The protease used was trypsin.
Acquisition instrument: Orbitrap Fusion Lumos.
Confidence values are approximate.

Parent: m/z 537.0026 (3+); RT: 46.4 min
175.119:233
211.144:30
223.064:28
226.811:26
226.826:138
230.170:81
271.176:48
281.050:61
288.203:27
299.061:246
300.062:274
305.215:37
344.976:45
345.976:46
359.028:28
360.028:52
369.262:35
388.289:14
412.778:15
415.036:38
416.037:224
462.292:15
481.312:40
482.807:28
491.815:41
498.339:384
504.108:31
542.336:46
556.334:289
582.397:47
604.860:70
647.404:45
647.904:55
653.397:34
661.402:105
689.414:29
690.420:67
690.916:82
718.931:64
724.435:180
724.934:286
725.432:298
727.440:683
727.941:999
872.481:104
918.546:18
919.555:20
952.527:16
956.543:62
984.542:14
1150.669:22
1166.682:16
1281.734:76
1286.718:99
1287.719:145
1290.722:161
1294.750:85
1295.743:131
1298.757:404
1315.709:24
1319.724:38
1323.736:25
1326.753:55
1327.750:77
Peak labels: 175.119: y(1) | 288.203: y(2) | 498.339: y(4) | 872.481: y(8) | 369.262: b(1)^2+ | 412.778: b(2)^2+ | 491.815: b(4)^2+ | 556.334: b(5)^2+ | 604.860: b(6)^2+ | 661.402: b(7)^2+ | 271.176: y(2)-NH3 | 481.312: y(4)-NH3 | 482.807: b(4)-H2O^2+ | 305.215: cleaved tag
What it could be:
1) [+304.2071]-K[+304.2071]SGTEPLIR: 99%
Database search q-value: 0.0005; Stretches of unproven order: G3-T4